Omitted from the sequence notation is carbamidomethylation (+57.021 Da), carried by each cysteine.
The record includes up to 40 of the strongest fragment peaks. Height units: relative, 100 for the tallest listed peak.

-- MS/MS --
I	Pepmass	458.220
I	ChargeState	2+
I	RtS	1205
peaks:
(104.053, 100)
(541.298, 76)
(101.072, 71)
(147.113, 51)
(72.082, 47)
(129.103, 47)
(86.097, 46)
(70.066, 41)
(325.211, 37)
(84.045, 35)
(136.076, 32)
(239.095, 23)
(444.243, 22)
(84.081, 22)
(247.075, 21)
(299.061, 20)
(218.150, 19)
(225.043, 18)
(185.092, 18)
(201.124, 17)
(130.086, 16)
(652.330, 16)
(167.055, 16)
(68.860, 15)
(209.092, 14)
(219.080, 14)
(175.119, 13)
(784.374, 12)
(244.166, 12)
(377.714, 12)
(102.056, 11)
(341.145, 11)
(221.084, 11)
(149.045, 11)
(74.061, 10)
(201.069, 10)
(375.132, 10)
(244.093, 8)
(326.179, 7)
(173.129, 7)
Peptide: MDQPPQ(deam)AK
ID confidence: high
Lower-ranked matches: nothing close
Calculated monoisotopic mass: 914.4168 Da | Backbone bonds with an ion: 6 of 7 | Protein match: Heat shock 70 kDa protein 4 (HSPA4, P34932) | Taxon: Homo sapiens | Stretches of unproven order: P5-Q6
Labelled peaks:
y1 147.11
y2 218.15
y4 444.24
y5 541.30
y7 784.37
b2 247.08
b3 375.13
y1-H2O 129.10
y1-NH3 130.09
y2-NH3 201.12
y6-NH3 652.33
a2 219.08
internal-DQ 244.09
internal-DQP 341.15
P immonium 70.07
Q-NH3 immonium 84.05
K-NH3 immonium 84.08
Q immonium 101.07
M immonium 104.05

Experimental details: The sample material stems from Homo sapiens. The digesting enzyme was trypsin. The method of fragmentation was HCD.